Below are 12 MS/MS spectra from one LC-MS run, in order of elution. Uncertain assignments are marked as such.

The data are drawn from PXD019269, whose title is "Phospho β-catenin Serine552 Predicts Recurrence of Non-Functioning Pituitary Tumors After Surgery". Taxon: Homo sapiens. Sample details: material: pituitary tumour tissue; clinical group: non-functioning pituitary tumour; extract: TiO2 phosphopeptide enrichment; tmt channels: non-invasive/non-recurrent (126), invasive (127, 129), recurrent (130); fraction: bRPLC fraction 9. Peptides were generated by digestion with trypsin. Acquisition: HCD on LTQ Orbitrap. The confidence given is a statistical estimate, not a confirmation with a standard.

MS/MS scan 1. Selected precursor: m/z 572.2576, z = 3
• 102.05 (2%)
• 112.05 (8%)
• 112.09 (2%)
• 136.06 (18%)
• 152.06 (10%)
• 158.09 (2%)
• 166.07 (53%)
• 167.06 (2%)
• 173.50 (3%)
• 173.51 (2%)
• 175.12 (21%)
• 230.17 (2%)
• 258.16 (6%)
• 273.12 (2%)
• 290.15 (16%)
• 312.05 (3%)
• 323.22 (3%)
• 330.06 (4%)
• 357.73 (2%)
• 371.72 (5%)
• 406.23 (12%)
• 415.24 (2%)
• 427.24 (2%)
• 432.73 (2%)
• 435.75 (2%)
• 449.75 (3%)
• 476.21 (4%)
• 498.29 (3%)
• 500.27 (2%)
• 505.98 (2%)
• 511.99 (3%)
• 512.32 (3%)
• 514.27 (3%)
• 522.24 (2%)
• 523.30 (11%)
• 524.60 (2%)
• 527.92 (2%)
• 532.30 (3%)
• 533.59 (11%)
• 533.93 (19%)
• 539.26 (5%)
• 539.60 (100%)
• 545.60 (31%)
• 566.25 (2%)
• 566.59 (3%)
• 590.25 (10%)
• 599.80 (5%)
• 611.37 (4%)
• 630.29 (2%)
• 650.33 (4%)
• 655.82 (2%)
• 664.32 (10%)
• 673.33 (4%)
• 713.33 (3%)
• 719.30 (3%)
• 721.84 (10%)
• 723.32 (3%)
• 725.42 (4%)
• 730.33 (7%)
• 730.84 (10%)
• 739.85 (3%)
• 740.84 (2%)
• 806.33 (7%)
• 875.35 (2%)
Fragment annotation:
102.05  imm. E
112.09  imm. R-NH3
158.09  y(1)-NH3
175.12  y(1)
230.17  intact tag
258.16  b(2)++
273.12  y(2)-NH3
290.15  y(2)
371.72  b(4)++
406.23  b(5)-H3PO4++
449.75  b(6)-H3PO4++
476.21  y(4)
498.29  b(2)-NH3
514.27  b(7)-H3PO4++
539.60  parent-H3PO4+++
566.25  parent-H2O+++
566.59  parent-NH3+++
590.25  y(5)
599.80  b(9)-H3PO4++
611.37  b(3)-NH3
664.32  b(10)-H3PO4++
719.30  y(6)
721.84  b(11)-H3PO4++
725.42  b(4)-NH3
806.33  y(7)
875.35  y(8)-H3PO4
Sequences that fit:
1. (tmt)-ERLNS(ph)SENGEDR	fairly high, 95%
Explained intensity: 49%
Cleavages seen: 8 of 11

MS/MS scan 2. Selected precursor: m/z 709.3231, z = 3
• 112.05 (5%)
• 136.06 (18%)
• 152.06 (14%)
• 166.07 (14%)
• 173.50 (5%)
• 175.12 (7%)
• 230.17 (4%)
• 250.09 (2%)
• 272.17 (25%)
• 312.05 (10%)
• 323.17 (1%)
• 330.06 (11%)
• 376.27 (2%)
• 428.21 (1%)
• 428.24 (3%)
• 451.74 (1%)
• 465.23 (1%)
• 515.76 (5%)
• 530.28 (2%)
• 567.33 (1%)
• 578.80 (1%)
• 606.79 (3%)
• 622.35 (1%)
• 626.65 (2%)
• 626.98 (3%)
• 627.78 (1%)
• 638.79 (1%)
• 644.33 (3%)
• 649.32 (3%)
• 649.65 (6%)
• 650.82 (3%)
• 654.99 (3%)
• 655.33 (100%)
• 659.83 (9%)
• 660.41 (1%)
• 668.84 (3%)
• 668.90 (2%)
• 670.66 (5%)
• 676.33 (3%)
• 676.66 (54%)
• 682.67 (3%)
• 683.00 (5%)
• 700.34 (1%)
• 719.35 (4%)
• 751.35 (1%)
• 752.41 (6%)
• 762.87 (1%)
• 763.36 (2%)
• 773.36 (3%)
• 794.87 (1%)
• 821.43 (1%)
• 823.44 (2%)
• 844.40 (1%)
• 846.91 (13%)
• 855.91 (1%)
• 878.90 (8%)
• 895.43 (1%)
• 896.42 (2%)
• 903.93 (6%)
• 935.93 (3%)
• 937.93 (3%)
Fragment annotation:
175.12  y(1)
230.17  intact tag
272.17  y(2)
465.23  b(6)++
530.28  b(3)
638.79  b(9)++
676.66  parent-H3PO4+++
751.35  b(11)++
752.41  y(7)-H3PO4
773.36  b(5)
794.87  b(12)++
823.44  y(8)-H3PO4
844.40  b(13)++
878.90  b(14)-H3PO4++
Sequences that fit:
1. (tmt)-GNENEREM(ox)APQSVS(ph)PR	high, 98%
Explained intensity: 29%
Cleavages seen: 9 of 15

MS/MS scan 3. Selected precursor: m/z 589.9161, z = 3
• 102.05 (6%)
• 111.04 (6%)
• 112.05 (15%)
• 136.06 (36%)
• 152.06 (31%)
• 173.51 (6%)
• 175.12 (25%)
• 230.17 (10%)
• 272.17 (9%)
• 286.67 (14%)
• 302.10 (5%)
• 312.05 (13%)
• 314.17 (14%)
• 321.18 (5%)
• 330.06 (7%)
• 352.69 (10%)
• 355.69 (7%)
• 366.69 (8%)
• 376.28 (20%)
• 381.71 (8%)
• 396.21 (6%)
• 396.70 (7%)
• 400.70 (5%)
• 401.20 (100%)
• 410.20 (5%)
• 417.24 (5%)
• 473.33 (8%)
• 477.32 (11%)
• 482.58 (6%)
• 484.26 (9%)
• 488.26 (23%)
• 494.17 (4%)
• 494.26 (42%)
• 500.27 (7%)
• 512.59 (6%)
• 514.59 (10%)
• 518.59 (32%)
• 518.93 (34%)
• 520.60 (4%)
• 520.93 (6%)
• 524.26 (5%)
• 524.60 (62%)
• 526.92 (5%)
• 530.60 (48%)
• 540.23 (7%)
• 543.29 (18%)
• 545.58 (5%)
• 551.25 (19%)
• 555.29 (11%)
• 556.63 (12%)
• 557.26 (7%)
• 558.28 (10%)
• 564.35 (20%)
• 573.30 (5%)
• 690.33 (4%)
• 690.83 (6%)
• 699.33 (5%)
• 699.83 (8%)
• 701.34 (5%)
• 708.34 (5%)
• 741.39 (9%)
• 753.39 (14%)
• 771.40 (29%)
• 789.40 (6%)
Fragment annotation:
102.05  imm. E
175.12  y(1)
230.17  intact tag
286.67  b(3)++
366.69  b(4)++
401.20  b(5)-H3PO4++
417.24  y(3)
540.23  b(7)-H2O++
557.26  parent-H3PO4+++
573.30  y(5)-H3PO4
771.40  y(7)-H3PO4
Sequences that fit:
1. (tmt)-GREC(cam)S(ph)PTSS(ph)LER	low, 40%
2. (tmt)-GREC(cam)S(ph)PTS(ph)SLER	very low, 30%
3. (tmt)-GREC(cam)S(ph)PT(ph)SSLER	very low, 25%

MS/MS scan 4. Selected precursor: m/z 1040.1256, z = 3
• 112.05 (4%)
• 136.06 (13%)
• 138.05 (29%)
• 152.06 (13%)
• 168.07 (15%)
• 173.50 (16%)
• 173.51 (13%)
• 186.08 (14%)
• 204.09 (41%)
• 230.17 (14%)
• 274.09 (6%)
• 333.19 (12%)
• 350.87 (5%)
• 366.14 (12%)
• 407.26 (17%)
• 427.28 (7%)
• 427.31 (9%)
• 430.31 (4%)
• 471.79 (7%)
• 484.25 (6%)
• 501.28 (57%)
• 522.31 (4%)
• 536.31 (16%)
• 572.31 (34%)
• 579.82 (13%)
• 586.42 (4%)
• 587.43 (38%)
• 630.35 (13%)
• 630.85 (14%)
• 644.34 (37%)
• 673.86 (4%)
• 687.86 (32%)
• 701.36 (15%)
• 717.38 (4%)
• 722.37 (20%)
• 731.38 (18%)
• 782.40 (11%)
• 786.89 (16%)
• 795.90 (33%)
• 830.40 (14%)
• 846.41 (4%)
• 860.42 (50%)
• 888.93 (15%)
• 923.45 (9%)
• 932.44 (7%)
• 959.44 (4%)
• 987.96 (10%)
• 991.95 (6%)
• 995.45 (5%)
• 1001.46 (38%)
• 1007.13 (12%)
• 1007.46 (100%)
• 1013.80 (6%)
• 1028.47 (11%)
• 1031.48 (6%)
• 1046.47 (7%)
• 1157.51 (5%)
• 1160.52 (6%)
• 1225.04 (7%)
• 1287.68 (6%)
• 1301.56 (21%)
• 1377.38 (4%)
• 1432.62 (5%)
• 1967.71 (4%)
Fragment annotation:
230.17  intact tag
333.19  y(3)
407.26  b(3)++
471.79  b(4)++
484.25  y(5)-NH3
501.28  y(5)
536.31  b(5)++
572.31  y(6)
579.82  b(6)++
587.43  b(1)
644.34  b(7)++
687.86  b(8)++
701.36  y(7)
722.37  b(9)-H2O++
731.38  b(9)++
786.89  b(10)-H2O++
795.90  b(10)++
830.40  y(8)
860.42  b(11)++
888.93  b(12)++
923.45  b(13)-H3PO4++
959.44  y(9)
987.96  b(14)-H3PO4++
1007.46  parent-H3PO4+++
1028.47  y(10)-H2O
1031.48  b(15)-H3PO4++
1046.47  y(10)
1157.51  y(11)-H2O
1160.52  b(17)-H3PO4++
1225.04  b(18)-H3PO4++
1287.68  b(7)
1301.56  y(13)-H3PO4
Sequences that fit:
1. (tmt)-K(tmt)PEEESESSEEGS(ph)ESEEEAPAGTR	medium, 80%
2. (tmt)-K(tmt)PEEESESSEEGSES(ph)EEEAPAGTR	very low, 15%

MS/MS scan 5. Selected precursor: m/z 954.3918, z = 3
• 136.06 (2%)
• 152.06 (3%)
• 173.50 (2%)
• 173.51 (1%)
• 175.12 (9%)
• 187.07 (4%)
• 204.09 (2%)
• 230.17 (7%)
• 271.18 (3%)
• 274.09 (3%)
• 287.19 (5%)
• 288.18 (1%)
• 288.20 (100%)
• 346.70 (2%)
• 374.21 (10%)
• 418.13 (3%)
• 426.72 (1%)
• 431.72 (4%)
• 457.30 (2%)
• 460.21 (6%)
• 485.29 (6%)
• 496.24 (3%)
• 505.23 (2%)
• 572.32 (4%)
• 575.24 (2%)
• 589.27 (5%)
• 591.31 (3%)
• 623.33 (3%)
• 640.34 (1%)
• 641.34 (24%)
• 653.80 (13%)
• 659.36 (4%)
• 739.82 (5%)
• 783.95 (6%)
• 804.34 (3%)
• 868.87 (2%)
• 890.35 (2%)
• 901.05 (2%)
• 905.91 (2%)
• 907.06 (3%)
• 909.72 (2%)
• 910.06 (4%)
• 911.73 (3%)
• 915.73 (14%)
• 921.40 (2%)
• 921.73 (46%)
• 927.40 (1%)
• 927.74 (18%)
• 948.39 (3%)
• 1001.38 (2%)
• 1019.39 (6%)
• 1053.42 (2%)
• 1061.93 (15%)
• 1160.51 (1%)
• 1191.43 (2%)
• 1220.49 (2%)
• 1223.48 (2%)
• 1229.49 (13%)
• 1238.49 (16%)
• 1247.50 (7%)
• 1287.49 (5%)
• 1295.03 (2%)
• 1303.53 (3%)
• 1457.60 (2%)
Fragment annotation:
175.12  y(1)
187.07  int EG
230.17  intact tag
271.18  y(2)-NH3
287.19  b(1)
288.20  y(2)
374.21  y(6)++
431.72  y(7)++
457.30  a(3)
460.21  int DRTS
485.29  b(3)
496.24  y(8)++
572.32  b(4)
589.27  y(10)++
591.31  y(5)
641.34  b(5)-H3PO4
653.80  y(11)++
739.82  y(13)++
804.34  y(14)++
868.87  y(15)++
921.73  parent-H3PO4+++
948.39  parent-H2O+++
1053.42  y(18)-NH3++
1061.93  y(18)++
1160.51  y(10)-NH3
1238.49  b(21)-H3PO4++
1287.49  b(21)++
1295.03  b(22)-H3PO4++
1457.60  b(12)-H3PO4
Sequences that fit:
1. (tmt)-GPTSS(ph)PC(cam)EEEGDEGEEDRTSDLR	high, 98%
Explained intensity: 71%
Cleavages seen: 15 of 22

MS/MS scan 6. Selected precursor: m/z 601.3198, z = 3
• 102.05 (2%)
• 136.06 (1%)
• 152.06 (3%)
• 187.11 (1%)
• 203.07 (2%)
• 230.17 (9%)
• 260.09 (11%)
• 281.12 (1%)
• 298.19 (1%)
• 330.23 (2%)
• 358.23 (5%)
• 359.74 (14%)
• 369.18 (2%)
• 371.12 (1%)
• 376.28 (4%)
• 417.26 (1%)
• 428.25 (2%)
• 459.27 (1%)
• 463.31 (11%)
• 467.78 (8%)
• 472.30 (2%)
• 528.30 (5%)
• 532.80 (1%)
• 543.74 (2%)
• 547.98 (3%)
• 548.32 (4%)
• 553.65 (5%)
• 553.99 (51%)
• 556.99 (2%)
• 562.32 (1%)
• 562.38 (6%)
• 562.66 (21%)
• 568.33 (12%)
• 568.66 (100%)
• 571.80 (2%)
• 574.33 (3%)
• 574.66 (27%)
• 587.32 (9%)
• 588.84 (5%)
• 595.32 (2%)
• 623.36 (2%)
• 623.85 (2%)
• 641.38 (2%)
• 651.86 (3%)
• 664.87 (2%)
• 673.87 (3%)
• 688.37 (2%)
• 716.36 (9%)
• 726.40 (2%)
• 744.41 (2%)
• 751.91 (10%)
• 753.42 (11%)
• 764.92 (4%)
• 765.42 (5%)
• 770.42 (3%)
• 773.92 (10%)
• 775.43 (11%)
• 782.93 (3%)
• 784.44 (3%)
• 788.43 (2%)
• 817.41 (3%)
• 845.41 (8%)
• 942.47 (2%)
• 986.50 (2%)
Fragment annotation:
102.05  imm. E
230.17  intact tag
330.23  a(1)
358.23  b(1)
359.74  y(4)++
376.28  y(1)
417.26  y(5)++
459.27  b(2)
463.31  y(2)
467.78  y(6)++
528.30  b(3)-H3PO4
562.38  y(3)
568.66  parent-H3PO4+++
571.80  b(8)-H3PO4++
588.84  y(8)++
595.32  parent-H2O+++
623.36  y(9)-H3PO4++
641.38  b(4)-H3PO4
770.42  b(5)-H3PO4
986.50  b(7)-H3PO4
Sequences that fit:
1. (tmt)-QTS(ph)IETDRVSK(tmt)	high, 98%
Explained intensity: 41%
Cleavages seen: 9 of 10

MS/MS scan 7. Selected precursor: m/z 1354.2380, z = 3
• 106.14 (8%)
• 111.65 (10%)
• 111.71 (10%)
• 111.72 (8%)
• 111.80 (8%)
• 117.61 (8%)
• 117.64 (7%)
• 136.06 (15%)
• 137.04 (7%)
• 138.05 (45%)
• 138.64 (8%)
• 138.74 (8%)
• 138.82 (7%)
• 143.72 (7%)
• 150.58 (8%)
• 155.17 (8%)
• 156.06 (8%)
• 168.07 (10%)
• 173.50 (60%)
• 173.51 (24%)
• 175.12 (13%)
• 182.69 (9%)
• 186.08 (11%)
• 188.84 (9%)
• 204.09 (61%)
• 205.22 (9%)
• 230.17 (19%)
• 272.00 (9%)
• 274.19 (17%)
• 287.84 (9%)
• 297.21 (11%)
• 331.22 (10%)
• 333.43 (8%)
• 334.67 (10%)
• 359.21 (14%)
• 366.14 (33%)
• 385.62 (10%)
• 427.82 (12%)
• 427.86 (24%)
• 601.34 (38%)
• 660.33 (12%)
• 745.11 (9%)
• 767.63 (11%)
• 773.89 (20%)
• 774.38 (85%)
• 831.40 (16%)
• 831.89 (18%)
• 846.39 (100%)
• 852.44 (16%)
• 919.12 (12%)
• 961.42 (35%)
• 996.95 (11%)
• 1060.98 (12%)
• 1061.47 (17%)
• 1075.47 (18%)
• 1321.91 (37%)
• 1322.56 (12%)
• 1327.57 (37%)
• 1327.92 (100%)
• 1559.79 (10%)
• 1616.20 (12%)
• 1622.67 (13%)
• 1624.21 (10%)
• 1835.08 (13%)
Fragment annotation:
175.12  y(1)
230.17  intact tag
274.19  y(2)
331.22  a(1)
359.21  b(1)
601.34  b(3)
660.33  y(5)
773.89  y(11)++
831.40  y(12)++
846.39  y(7)
852.44  b(5)
961.42  y(8)
1060.98  y(16)++
1061.47  y(16)++ M+1
1075.47  y(9)
Sequences that fit:
1. (tmt)-ELEHNAEETY(ph)GENDENTDDK(tmt)NNDGEEQEVR	low, 50%
2. (tmt)-ELEHNAEET(ph)YGENDENTDDK(tmt)NNDGEEQEVR	low, 40%

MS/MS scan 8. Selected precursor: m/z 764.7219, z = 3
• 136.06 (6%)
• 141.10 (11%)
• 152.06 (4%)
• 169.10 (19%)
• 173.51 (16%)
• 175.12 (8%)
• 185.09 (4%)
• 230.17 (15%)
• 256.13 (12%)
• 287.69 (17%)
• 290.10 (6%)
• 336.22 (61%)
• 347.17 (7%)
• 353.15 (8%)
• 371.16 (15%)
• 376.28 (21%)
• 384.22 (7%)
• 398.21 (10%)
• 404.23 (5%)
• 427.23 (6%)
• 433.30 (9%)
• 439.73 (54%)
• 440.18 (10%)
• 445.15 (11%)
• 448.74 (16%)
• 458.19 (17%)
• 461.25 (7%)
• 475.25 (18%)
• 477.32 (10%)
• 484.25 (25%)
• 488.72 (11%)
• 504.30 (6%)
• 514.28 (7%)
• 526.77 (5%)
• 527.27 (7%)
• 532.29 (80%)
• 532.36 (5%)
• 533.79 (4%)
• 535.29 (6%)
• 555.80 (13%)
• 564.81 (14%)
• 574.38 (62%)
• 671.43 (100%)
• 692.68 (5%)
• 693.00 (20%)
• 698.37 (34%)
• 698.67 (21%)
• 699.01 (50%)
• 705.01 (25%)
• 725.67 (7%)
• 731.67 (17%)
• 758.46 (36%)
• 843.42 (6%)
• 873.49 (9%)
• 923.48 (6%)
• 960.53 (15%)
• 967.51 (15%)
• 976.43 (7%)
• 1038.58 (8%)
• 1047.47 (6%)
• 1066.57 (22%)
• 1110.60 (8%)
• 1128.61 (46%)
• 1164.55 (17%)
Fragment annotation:
141.10  int PA-CO
169.10  int PA
185.09  int SP
230.17  intact tag
256.13  int PAS
287.69  y(3)++
290.10  int SDS
336.22  y(4)++
371.16  int PASD
376.28  y(1)
404.23  b(2)
458.19  int PASDS
477.32  y(2)
504.30  a(3)
514.28  b(3)-H2O
532.29  b(3)
555.80  y(9)-H2O++
564.81  y(9)++
574.38  y(3)
671.43  y(4)
698.37  b(5)-H3PO4
758.46  y(5)
873.49  y(6)
960.53  y(7)
967.51  b(8)-H3PO4
976.43  b(7)-H2O
1047.47  b(8)-H2O
1066.57  b(9)-H3PO4
1110.60  y(9)-H2O
1128.61  y(9)
1164.55  b(9)
Sequences that fit:
1. (tmt)-SSQPS(ph)PTAVPASDSPPTK(tmt)	high, 99%
Explained intensity: 63%
Cleavages seen: 10 of 17

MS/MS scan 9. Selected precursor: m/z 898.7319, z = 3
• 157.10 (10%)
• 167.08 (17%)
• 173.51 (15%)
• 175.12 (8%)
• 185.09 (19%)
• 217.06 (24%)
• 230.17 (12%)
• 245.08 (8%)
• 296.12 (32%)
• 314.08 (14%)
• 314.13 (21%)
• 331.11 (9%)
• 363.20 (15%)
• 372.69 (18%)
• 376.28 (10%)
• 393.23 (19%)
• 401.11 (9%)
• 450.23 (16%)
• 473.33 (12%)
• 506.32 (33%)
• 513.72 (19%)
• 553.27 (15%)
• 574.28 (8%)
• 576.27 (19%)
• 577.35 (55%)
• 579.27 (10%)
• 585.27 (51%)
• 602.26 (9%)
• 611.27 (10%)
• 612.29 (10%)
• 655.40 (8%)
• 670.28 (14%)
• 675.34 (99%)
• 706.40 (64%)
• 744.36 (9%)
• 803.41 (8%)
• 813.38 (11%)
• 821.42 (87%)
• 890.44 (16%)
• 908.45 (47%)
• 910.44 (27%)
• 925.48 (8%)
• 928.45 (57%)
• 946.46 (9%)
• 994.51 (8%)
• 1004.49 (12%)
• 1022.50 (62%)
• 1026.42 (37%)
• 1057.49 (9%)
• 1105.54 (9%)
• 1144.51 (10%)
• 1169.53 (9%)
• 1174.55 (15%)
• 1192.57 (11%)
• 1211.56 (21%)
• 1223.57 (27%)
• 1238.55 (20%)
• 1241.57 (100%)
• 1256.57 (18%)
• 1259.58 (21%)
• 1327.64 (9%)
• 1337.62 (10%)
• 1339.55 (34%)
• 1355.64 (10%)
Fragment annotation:
157.10  int PS-CO
167.08  int PS-H2O
175.12  y(1)
185.09  int PS
230.17  intact tag
245.08  int ED
296.12  int PSE-H2O
314.13  int PSE
363.20  y(3)
372.69  y(7)-H3PO4++
393.23  b(1)
450.23  y(4)
506.32  b(2)
513.72  y(9)++
577.35  b(3)
670.28  y(12)++
675.34  y(6)
706.40  b(4)
744.36  y(7)-H3PO4
803.41  b(5)-H2O
821.42  b(5)
890.44  b(6)-H2O
908.45  b(6)
928.45  y(9)-H3PO4
994.51  a(7)
1004.49  b(7)-H2O
1022.50  b(7)
1026.42  y(9)
1057.49  y(10)-H3PO4
1105.54  b(8)-CH4SO
1144.51  y(11)-H3PO4
1169.53  b(8)
1192.57  b(9)-CH4SO
1238.55  b(9)-H2O
1241.57  y(12)-H3PO4
1256.57  b(9)
1327.64  a(10)
1337.62  b(10)-H2O
1339.55  y(12)
1355.64  b(10)
Sequences that fit:
1. (tmt)-YLAEDSNM(ox)SVPSEPSS(ph)PQSSTR	high, 98%
Explained intensity: 74%
Cleavages seen: 15 of 21

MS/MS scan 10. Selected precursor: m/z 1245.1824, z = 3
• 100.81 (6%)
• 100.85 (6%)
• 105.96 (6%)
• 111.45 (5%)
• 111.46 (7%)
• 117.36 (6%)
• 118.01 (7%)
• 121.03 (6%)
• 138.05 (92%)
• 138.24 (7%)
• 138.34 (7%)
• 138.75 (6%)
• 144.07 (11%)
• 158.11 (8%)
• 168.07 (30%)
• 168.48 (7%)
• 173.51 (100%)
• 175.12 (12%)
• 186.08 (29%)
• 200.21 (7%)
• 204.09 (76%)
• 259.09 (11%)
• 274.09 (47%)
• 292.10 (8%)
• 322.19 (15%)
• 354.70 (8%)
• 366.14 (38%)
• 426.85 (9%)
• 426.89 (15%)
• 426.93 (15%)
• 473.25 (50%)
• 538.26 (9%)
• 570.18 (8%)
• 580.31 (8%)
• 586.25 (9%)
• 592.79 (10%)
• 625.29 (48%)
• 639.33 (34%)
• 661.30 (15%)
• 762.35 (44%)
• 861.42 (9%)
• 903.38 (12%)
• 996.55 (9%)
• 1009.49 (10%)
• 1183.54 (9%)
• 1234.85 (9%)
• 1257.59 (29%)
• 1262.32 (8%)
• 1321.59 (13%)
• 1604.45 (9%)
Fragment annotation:
175.12  y(1)
322.19  y(2)
473.25  b(2)
538.26  y(4)
625.29  y(5)
639.33  b(4)-H3PO4
661.30  y(11)++
762.35  y(6)
861.42  y(7)
1009.49  b(7)-H3PO4
1257.59  y(11)-CH4SO
1321.59  y(11)
Sequences that fit:
1. (tmt)-DQPS(ph)PC(cam)LSSAEDSGVDEGQGSPSEM(ox)VHSSEFR	fairly high, 85%
Explained intensity: 30%
Cleavages seen: 8 of 31

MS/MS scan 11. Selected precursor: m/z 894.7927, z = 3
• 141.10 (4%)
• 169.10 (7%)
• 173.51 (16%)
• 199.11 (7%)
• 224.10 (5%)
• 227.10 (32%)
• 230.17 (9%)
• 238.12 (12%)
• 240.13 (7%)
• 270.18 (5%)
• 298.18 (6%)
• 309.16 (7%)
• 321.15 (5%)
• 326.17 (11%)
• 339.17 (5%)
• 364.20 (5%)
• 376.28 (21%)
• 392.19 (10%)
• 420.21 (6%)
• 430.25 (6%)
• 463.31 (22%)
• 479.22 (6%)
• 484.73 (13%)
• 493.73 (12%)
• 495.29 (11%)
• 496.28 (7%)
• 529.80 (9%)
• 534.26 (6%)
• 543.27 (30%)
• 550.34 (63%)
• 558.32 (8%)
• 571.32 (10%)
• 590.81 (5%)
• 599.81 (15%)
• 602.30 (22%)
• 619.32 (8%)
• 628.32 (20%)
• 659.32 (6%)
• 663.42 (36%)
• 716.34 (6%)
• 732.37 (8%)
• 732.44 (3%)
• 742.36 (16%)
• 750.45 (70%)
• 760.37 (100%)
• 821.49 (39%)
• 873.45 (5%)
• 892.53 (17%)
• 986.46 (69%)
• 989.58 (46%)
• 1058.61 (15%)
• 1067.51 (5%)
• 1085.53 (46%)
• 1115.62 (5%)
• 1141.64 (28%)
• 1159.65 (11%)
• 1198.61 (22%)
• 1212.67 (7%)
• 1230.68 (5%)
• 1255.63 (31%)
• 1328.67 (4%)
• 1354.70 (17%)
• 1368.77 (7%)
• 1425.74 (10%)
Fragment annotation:
141.10  int PA-CO
169.10  int PA
199.11  int TP
227.10  int PE
230.17  intact tag
240.13  int PAA
270.18  int VLG
326.17  int PEV
376.28  y(1)
430.25  b(2)
463.31  y(2)
495.29  y(8)++
496.28  int PEVLG
529.80  y(9)-H3PO4++
550.34  y(3)
602.30  b(4)
659.32  b(5)
663.42  y(4)
732.37  a(6)
742.36  b(6)-H2O
750.45  y(5)
760.37  b(6)
821.49  y(6)
892.53  y(7)
986.46  b(8)
989.58  y(8)
1058.61  y(9)-H3PO4
1067.51  b(9)-H2O
1085.53  b(9)
1159.65  y(10)-H3PO4
1198.61  b(10)
1230.68  y(11)-H3PO4
1255.63  b(11)
1328.67  y(11)
1354.70  b(12)
1425.74  b(13)
Sequences that fit:
1. (tmt)-AEGDGTPEVLGVATS(ph)PAASLSSK(tmt)	high, 99%
Explained intensity: 75%
Cleavages seen: 18 of 22

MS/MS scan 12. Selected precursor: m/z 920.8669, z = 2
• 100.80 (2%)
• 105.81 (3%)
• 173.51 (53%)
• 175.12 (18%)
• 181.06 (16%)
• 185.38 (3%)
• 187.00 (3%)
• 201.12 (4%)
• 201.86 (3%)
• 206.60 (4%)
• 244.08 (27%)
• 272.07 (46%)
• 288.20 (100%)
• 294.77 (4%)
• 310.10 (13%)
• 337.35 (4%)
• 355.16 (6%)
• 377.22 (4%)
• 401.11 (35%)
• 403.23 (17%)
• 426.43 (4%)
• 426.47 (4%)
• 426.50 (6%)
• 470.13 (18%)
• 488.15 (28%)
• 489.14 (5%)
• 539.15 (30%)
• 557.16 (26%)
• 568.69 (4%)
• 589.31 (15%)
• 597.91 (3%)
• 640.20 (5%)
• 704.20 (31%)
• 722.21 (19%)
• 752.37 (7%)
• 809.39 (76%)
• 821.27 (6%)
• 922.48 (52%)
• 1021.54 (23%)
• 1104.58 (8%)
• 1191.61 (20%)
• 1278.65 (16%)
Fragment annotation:
175.12  y(1)
272.07  b(2)-H3PO4
288.20  y(2)
401.11  b(3)-H3PO4
403.23  y(3)
488.15  b(4)-H3PO4
589.31  y(4)
722.21  b(6)-H3PO4
752.37  y(5)
809.39  y(6)
821.27  b(7)-H3PO4
922.48  y(7)
1021.54  y(8)
1104.58  y(9)-CH4SO
1191.61  y(10)-CH4SO
1278.65  y(11)-CH4SO
Sequences that fit:
1. (ac)-S(ph)C(cam)ESSM(ox)VLGYWDIR	medium, 80%
2. (ac)-SC(cam)ES(ph)SM(ox)VLGYWDIR	very low, 15%